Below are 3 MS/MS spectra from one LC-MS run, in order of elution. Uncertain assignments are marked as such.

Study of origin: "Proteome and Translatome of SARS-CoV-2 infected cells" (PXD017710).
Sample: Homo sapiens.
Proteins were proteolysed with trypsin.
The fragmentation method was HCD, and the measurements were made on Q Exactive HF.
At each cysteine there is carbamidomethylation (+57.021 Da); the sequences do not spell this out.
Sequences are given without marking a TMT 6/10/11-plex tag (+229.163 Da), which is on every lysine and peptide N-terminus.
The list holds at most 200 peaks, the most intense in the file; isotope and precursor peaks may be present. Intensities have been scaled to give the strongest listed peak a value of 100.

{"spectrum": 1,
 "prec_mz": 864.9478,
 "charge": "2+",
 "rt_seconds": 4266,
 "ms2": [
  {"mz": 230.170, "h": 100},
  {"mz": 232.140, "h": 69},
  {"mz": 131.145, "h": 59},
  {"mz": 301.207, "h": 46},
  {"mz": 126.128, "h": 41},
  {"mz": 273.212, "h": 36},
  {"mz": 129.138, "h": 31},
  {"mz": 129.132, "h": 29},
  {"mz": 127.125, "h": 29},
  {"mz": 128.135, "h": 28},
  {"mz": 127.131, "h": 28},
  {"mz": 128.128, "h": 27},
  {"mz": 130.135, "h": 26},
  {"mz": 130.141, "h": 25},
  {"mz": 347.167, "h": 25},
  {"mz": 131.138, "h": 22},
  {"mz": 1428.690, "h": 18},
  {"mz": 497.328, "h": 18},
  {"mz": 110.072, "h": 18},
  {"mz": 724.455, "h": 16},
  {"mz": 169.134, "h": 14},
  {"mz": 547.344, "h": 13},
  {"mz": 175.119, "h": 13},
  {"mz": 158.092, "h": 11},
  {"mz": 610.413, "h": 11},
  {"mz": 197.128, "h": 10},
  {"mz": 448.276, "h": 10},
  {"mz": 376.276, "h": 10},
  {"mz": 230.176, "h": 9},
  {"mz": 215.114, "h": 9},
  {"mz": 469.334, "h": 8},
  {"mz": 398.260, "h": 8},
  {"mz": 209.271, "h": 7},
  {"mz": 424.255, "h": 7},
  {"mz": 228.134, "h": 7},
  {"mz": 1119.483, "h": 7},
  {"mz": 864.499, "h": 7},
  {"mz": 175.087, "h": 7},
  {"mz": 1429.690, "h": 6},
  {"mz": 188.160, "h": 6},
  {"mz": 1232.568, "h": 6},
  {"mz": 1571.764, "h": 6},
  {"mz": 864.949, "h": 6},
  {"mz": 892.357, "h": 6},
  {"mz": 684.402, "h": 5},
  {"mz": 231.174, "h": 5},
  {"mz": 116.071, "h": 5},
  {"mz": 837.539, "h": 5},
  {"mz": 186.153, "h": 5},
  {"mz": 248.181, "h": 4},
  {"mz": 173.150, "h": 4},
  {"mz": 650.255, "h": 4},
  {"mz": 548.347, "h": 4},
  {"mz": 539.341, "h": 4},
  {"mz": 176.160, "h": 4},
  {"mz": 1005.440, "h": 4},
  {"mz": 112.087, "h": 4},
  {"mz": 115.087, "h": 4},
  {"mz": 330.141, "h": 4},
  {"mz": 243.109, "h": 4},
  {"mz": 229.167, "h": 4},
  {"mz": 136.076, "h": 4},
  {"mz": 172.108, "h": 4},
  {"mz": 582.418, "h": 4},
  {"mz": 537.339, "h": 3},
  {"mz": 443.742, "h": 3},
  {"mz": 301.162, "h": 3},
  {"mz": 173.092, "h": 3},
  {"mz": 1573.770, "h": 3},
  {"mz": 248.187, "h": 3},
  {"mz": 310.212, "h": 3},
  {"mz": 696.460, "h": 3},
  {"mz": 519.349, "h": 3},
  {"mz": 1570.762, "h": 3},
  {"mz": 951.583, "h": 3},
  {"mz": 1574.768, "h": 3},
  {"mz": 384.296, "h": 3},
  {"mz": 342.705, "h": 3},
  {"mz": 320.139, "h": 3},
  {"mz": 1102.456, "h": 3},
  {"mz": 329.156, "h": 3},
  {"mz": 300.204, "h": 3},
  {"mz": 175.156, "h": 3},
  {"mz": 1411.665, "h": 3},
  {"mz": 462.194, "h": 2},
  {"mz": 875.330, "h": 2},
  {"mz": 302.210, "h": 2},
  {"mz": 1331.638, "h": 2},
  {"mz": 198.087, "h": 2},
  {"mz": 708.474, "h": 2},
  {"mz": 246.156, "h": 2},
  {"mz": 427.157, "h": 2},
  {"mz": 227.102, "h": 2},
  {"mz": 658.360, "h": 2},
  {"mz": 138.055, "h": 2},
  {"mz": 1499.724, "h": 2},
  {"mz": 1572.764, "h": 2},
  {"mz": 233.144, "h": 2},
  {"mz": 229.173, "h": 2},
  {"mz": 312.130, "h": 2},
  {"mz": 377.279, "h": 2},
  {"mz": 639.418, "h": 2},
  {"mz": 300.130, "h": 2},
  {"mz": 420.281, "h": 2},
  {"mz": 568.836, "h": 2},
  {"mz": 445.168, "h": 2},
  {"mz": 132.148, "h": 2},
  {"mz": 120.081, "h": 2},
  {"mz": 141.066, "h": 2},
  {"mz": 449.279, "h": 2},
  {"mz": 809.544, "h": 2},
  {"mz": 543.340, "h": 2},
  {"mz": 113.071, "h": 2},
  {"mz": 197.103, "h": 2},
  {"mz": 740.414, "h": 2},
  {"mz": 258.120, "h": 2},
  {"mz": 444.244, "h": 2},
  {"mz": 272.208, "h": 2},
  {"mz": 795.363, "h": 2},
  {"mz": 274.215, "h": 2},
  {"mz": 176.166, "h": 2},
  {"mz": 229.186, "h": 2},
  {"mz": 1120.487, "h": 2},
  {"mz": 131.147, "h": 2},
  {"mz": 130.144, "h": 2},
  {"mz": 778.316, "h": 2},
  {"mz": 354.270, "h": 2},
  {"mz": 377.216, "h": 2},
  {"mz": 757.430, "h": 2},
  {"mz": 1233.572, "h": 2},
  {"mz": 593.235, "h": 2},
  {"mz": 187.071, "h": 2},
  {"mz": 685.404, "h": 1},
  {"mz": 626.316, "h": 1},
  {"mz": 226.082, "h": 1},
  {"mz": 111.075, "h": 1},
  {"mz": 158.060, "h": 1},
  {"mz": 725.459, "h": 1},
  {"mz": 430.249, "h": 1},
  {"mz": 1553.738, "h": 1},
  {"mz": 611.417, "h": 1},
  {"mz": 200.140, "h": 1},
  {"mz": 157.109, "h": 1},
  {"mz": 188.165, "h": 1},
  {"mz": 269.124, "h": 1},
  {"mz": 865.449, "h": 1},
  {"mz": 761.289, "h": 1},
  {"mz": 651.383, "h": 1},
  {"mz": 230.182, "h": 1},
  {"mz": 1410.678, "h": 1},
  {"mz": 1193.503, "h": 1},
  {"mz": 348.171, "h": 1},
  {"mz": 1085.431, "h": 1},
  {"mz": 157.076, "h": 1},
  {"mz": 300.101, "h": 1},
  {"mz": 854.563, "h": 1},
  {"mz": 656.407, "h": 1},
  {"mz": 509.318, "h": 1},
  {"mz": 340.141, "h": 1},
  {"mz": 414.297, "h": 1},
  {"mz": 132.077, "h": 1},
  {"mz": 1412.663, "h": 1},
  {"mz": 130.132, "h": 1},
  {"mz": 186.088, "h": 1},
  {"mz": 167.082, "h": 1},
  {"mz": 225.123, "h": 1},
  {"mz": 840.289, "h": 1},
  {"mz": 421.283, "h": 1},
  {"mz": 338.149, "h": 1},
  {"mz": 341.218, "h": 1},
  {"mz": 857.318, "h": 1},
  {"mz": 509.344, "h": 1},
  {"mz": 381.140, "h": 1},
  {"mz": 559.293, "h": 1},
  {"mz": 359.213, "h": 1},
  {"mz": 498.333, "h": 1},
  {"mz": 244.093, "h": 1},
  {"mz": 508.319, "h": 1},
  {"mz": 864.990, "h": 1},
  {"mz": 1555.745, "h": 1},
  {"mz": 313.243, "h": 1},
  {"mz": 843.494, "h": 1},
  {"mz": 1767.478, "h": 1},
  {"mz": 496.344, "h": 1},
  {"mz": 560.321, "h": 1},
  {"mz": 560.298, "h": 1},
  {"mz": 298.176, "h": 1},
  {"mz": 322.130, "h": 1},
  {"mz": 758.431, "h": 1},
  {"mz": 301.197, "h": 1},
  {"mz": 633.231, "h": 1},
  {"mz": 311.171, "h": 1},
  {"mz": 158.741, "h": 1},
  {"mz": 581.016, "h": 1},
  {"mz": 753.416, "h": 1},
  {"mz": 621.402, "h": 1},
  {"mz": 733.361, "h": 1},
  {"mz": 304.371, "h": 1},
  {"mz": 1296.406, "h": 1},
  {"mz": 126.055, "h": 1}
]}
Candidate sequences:
1. APVLNLNQGMDN[Deamidated]GR	very high, 99%
Molecular formula: C69[13C]4H122N21[15N]O24S
Theoretical neutral mass: 1727.8828 Da
Source protein: Starch-binding domain-containing protein 1 (STBD1, O95210)
Protein positions: 223-236
Matched peaks: [(175.119, "y1"), (232.140, "y2"), (347.167, "y3"), (462.194, "y4"), (593.235, "y5"), (650.255, "y6"), (778.316, "y7"), (892.357, "y8"), (1005.440, "y9"), (1119.483, "y10"), (1232.568, "y11"), (1331.638, "y12"), (1428.690, "y13"), (301.207, "b1"), (398.260, "b2"), (497.328, "b3"), (610.413, "b4"), (724.455, "b5"), (837.539, "b6"), (951.583, "b7"), (157.109, "y1-H2O"), (158.092, "y1-NH3"), (215.114, "y2-NH3"), (329.156, "y3-H2O"), (330.141, "y3-NH3"), (445.168, "y4-NH3"), (633.231, "y6-NH3"), (761.289, "y7-NH3"), (875.330, "y8-NH3"), (1102.456, "y10-NH3"), (1410.678, "y13-H2O"), (1411.665, "y13-NH3"), (273.212, "a1"), (469.334, "a3"), (582.418, "a4"), (696.460, "a5"), (809.544, "a6"), (864.949, "precursor++"), (169.134, "internal-PV-CO"), (186.088, "internal-QG"), (197.128, "internal-PV"), (200.140, "internal-LN-CO"), (228.134, "internal-LN"), (243.109, "internal-NQ"), (300.130, "internal-NQG"), (310.212, "internal-PVL"), (341.218, "internal-LNL"), (424.255, "internal-PVLN"), (537.339, "internal-PVLNL"), (651.383, "internal-PVLNLN"), (112.087, "R-NH3 immonium"), (230.170, "intact tag"), (126.128, "tag reporter"), (127.125, "tag reporter"), (127.131, "tag reporter"), (128.128, "tag reporter"), (128.135, "tag reporter"), (129.132, "tag reporter"), (129.138, "tag reporter"), (130.132, "tag reporter"), (130.135, "tag reporter"), (130.141, "tag reporter"), (130.144, "tag reporter"), (131.138, "tag reporter"), (131.145, "tag reporter"), (131.147, "tag reporter"), (132.148, "tag reporter isotope"), (231.174, "intact tag isotope"), (233.144, "y2 isotope"), (274.215, "a1 isotope"), (302.210, "b1 isotope"), (348.171, "y3 isotope"), (498.333, "b3 isotope"), (611.417, "b4 isotope"), (725.459, "b5 isotope"), (865.449, "precursor++ isotope"), (1120.487, "y10 isotope"), (1233.572, "y11 isotope"), (1412.663, "y13-NH3 isotope"), (1429.690, "y13 isotope")]

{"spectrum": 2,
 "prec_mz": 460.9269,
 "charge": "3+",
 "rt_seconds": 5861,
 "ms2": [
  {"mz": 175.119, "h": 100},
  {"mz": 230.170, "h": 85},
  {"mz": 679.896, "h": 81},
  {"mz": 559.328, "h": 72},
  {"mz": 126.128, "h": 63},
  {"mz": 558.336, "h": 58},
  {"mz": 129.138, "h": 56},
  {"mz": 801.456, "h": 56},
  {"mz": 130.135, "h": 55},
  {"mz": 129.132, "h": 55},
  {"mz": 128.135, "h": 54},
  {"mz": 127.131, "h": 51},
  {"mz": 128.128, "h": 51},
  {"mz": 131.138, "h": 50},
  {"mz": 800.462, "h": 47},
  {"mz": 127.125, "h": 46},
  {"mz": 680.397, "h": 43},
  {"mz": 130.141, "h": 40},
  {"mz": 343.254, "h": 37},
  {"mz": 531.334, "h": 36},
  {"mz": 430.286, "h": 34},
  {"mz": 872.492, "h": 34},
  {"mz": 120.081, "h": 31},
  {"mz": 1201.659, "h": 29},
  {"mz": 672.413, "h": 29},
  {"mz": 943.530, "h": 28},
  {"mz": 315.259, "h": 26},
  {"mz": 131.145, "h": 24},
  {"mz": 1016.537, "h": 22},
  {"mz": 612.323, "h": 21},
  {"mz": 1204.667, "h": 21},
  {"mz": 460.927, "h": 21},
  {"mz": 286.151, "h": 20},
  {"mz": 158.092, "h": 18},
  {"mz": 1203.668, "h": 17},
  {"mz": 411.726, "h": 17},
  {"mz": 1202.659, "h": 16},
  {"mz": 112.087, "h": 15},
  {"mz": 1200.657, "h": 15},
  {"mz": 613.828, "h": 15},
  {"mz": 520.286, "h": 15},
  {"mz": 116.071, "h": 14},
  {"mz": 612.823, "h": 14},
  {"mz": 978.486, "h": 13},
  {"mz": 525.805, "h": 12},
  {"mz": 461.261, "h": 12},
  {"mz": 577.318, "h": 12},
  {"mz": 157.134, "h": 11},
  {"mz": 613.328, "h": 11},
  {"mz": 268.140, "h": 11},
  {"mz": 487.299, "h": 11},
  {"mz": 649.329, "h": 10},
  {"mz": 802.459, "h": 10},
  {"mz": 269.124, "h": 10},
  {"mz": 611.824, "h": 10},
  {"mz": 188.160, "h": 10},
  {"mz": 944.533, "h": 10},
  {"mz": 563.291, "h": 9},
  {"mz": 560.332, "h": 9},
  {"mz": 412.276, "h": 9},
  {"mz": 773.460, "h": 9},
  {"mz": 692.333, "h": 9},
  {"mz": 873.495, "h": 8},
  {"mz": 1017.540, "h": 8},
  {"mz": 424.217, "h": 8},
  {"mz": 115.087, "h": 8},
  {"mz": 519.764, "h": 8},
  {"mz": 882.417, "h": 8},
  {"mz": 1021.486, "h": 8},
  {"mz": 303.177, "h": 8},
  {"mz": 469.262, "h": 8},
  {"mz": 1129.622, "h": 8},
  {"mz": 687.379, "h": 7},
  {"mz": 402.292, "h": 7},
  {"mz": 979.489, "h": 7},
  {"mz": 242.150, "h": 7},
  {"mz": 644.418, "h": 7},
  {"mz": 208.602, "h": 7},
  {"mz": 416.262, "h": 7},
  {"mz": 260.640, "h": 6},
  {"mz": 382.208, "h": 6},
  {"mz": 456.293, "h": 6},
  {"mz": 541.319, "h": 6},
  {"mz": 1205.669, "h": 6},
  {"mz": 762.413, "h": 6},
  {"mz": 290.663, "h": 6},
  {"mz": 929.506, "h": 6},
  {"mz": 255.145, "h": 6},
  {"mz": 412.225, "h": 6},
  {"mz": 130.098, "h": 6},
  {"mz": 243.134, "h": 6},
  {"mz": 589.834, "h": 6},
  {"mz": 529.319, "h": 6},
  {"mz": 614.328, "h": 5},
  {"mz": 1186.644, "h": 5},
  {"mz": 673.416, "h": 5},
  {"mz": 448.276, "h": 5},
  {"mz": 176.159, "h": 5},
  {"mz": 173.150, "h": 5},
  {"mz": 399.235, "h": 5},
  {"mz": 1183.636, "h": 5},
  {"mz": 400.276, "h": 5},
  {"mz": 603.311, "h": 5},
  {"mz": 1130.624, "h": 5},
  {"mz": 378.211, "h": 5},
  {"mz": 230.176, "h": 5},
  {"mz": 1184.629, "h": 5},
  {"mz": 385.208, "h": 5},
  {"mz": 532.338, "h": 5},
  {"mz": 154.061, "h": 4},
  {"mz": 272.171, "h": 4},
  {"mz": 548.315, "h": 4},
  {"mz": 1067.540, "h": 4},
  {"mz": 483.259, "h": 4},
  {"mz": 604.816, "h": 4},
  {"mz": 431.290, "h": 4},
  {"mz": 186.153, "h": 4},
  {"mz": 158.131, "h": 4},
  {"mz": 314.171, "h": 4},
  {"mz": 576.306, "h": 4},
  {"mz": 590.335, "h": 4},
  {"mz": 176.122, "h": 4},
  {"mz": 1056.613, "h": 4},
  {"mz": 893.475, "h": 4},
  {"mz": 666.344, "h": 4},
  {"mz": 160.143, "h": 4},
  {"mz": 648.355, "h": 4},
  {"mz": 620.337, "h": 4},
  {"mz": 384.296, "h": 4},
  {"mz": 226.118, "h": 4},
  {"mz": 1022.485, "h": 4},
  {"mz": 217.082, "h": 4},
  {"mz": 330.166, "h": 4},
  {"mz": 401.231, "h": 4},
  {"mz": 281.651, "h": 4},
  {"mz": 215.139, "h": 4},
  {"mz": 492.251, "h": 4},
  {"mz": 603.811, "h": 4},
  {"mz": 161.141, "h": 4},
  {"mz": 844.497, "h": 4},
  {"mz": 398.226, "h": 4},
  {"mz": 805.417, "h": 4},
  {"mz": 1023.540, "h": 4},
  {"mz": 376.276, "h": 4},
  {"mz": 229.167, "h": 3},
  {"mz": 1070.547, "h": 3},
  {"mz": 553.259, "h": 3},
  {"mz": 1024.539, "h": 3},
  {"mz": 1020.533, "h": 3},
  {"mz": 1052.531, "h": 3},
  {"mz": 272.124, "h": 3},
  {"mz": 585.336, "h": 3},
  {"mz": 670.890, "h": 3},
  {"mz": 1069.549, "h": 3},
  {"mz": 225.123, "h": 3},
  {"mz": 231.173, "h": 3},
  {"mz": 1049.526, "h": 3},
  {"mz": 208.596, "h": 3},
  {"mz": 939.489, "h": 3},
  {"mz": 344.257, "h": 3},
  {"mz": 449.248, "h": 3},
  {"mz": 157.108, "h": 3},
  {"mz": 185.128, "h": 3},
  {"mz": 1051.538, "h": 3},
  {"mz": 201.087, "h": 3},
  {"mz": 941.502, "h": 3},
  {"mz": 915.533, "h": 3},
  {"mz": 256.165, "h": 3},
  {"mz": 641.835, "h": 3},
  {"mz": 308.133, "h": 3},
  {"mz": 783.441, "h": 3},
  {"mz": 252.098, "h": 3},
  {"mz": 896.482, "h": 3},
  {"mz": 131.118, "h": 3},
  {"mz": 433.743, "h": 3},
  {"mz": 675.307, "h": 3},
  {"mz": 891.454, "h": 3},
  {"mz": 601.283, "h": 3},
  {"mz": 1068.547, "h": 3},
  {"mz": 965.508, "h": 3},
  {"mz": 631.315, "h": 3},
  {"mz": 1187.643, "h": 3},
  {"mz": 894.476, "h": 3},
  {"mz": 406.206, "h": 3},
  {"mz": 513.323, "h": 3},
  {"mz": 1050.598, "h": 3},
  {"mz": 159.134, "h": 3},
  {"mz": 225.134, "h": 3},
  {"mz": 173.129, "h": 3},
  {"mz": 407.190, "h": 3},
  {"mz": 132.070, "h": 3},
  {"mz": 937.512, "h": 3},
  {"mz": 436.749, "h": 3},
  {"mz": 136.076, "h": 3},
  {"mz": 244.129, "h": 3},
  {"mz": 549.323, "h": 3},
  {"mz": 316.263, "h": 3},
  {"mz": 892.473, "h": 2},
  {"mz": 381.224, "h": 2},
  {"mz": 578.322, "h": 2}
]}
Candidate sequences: unassigned

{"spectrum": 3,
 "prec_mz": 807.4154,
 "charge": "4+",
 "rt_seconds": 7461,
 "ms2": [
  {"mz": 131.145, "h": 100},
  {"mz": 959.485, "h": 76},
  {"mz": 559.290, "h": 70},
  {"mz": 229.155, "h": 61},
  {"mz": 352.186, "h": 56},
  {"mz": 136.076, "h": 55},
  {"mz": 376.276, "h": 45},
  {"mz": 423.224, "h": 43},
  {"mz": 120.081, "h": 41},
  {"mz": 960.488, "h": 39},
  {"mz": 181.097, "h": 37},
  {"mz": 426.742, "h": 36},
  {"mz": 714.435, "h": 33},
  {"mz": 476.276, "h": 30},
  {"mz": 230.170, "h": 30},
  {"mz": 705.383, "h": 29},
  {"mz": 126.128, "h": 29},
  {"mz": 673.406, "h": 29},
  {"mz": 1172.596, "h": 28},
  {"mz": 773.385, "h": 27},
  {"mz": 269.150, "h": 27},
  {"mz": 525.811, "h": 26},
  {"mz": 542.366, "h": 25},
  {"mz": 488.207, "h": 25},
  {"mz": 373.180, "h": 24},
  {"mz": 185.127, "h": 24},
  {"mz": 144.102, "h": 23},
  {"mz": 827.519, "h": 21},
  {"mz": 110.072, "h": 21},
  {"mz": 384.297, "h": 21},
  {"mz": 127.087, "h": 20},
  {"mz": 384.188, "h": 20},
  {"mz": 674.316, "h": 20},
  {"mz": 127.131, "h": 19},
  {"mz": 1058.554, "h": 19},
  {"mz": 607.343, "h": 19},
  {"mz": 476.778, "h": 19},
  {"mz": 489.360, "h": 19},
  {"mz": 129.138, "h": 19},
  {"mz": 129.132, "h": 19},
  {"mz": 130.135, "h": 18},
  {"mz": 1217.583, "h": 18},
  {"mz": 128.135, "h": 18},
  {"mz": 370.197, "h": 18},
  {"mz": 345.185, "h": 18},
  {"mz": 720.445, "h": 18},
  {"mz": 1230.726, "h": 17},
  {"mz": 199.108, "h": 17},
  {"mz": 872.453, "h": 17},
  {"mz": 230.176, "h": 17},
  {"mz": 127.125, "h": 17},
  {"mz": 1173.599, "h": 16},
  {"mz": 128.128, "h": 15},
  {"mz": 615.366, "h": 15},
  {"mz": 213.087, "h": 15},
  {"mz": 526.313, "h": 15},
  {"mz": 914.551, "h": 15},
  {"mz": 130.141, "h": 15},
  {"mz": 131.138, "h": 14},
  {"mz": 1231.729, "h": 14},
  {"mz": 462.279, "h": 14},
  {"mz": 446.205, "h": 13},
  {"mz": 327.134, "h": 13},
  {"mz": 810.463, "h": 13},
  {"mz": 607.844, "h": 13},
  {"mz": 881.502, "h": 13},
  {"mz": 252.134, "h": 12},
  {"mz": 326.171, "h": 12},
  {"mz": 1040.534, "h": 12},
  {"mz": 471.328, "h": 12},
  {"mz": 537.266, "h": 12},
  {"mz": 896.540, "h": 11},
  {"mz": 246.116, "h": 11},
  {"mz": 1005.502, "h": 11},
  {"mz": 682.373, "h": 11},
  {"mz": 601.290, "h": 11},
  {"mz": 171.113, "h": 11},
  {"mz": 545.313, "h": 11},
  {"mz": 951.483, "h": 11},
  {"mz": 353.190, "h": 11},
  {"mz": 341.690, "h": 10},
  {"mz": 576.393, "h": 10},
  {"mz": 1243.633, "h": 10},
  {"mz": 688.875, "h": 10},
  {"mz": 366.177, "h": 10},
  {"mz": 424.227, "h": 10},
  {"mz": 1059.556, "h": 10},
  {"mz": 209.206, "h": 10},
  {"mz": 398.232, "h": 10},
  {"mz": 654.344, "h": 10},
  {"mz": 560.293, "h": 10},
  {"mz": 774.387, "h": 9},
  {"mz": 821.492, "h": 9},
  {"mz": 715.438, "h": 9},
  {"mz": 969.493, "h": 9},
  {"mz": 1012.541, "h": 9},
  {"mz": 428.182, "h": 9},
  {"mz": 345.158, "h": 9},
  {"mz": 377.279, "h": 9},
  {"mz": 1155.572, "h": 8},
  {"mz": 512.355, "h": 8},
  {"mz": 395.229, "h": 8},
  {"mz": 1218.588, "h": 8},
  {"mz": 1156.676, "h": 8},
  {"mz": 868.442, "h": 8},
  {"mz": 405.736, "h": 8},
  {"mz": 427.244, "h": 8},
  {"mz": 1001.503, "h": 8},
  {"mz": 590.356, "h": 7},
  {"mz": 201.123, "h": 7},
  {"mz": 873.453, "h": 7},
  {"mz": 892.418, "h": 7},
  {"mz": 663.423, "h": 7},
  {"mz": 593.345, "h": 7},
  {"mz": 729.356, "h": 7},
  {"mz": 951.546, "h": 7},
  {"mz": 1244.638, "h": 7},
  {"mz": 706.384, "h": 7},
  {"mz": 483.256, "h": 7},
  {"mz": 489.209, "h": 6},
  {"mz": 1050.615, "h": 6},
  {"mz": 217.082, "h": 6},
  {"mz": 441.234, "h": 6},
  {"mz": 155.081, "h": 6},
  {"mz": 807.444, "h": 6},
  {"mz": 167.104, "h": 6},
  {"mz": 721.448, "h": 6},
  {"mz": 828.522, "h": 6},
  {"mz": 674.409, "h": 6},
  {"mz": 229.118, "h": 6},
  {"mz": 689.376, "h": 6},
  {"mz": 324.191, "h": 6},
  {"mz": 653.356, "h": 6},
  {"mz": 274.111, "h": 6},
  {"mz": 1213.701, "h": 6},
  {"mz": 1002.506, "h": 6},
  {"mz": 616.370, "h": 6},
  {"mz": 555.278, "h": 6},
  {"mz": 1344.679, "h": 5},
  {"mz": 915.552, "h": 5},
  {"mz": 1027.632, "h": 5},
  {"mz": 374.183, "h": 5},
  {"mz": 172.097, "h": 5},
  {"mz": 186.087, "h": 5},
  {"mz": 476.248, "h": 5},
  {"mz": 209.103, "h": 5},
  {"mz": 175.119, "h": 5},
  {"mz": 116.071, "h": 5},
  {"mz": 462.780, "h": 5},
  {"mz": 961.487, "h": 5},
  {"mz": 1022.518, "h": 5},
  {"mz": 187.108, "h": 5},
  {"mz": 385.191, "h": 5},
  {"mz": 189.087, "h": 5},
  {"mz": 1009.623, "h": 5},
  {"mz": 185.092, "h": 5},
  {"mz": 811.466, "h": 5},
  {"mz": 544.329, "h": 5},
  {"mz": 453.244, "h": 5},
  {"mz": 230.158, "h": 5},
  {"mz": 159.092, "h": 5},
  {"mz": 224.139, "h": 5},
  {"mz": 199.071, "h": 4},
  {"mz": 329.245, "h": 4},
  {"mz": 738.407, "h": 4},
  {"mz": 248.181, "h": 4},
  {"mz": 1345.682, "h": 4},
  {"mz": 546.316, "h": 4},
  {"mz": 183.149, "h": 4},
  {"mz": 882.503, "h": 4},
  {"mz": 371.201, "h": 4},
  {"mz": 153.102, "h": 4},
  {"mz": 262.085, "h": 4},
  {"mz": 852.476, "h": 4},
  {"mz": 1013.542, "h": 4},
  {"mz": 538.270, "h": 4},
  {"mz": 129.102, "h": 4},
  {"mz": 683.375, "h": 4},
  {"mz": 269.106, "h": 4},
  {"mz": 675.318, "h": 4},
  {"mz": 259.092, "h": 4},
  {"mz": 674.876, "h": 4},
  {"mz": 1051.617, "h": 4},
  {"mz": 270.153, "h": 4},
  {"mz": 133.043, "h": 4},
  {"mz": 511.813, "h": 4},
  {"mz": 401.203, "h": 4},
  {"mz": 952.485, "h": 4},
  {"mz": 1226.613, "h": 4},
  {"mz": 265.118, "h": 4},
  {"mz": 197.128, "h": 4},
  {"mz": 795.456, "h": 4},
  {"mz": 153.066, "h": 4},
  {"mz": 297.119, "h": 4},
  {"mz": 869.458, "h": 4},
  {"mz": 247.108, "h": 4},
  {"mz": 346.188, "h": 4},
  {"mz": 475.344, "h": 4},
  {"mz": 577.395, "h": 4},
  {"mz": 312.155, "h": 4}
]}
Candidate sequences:
1. VTDHLGVVYYVGDTFSEEYTGSSLK via the M+2 peak	very high, 99%
Molecular formula: C141[13C]8H224N30[15N]2O47
Theoretical neutral mass: 3223.6331 Da
Source protein: DnaJ homolog subfamily B member 12 (DNAJB12, Q9NXW2)
Protein positions: 287-311
Matched peaks: [(376.276, "y1"), (489.360, "y2"), (576.393, "y3"), (663.423, "y4"), (720.445, "y5"), (821.492, "y6"), (545.313, "b3"), (682.373, "b4"), (341.690, "b4++"), (795.456, "b5"), (398.232, "b5++"), (852.476, "b6"), (426.742, "b6++"), (951.546, "b7"), (476.276, "b7++"), (1050.615, "b8"), (525.811, "b8++"), (607.343, "b9++"), (688.875, "b10++"), (738.407, "b11++"), (366.177, "internal-DHL"), (110.072, "H immonium"), (120.081, "F immonium"), (136.076, "Y immonium"), (230.170, "intact tag"), (126.128, "tag reporter"), (127.125, "tag reporter"), (127.131, "tag reporter"), (128.128, "tag reporter"), (128.135, "tag reporter"), (129.132, "tag reporter"), (129.138, "tag reporter"), (130.135, "tag reporter"), (130.141, "tag reporter"), (131.138, "tag reporter"), (131.145, "tag reporter"), (377.279, "y1 isotope"), (427.244, "b6++ isotope"), (476.778, "b7++ isotope"), (526.313, "b8++ isotope"), (546.316, "b3 isotope"), (577.395, "y3 isotope"), (607.844, "b9++ isotope"), (683.375, "b4 isotope"), (689.376, "b10++ isotope"), (721.448, "y5 isotope"), (1051.617, "b8 isotope")]